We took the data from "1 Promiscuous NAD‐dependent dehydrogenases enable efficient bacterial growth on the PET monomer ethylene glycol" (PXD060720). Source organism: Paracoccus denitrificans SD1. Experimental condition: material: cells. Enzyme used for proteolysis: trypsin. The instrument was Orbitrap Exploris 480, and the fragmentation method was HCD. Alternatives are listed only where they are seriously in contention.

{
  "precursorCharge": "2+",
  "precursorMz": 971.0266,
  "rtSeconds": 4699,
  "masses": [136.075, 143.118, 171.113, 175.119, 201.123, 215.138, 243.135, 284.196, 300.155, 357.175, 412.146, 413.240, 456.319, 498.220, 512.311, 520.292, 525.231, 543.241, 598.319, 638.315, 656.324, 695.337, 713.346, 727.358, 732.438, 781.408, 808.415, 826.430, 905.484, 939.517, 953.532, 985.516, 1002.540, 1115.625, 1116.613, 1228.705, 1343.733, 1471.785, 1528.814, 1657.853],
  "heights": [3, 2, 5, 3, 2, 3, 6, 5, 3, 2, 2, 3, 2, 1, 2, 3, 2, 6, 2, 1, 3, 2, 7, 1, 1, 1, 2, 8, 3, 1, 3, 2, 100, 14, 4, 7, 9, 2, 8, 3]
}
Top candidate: AVIEGQDLIPGQTVTLMR [0.99]
PTMs: none
Theoretical neutral mass: 1940.0401 Da
Precursor mass error: -0.7 ppm
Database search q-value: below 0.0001
Source protein: ATP-binding protein (Pden_2566, A1B559)
Location: 60-77
Species: Paracoccus denitrificans
Ion assignments: 143.118 (a2) | 171.113 (b2) | 175.119 (y1) | 201.123 (internal-TV) | 215.138 (internal-TL) | 243.135 (internal-IE) | 284.196 (b3) | 300.155 (internal-IEG) | 357.175 (internal-QDL) | 413.240 (b4) | 520.292 (y4) | 598.319 (b6) | 695.337 (b7-H2O) | 713.346 (b7) | 808.415 (b8-H2O) | 826.430 (b8) | 905.484 (y8) | 939.517 (b9) | 985.516 (y9-NH3) | 1002.540 (y9) | 1115.625 (y10) | 1228.705 (y11) | 1343.733 (y12) | 1471.785 (y13) | 1528.814 (y14) | 1657.853 (y15)